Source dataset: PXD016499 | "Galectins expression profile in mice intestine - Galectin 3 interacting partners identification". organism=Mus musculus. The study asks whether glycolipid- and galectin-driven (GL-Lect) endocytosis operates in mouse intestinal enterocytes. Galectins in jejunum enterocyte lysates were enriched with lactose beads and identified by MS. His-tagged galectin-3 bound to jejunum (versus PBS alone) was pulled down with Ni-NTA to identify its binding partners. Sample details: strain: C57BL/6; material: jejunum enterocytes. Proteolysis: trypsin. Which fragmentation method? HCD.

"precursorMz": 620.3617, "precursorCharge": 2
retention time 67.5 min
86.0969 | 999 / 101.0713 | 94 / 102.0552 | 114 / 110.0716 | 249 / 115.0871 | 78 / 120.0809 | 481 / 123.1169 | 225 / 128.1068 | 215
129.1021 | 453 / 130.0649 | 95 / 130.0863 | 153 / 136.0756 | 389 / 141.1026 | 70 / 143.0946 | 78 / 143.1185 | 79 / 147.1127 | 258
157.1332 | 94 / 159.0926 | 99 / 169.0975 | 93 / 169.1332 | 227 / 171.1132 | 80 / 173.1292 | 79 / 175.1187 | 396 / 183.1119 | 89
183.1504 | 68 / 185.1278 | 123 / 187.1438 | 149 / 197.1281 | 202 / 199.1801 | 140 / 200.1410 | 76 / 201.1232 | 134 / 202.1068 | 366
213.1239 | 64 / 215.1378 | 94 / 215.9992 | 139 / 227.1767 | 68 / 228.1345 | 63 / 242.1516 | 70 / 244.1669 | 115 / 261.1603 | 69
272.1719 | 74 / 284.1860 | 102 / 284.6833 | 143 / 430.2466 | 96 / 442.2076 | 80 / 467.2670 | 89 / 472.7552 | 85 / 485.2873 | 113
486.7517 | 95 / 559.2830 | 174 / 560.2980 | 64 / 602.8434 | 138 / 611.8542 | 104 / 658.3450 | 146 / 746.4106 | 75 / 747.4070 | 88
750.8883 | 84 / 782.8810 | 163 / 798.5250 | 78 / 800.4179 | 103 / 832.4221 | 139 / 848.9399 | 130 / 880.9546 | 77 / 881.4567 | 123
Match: no peptide assigned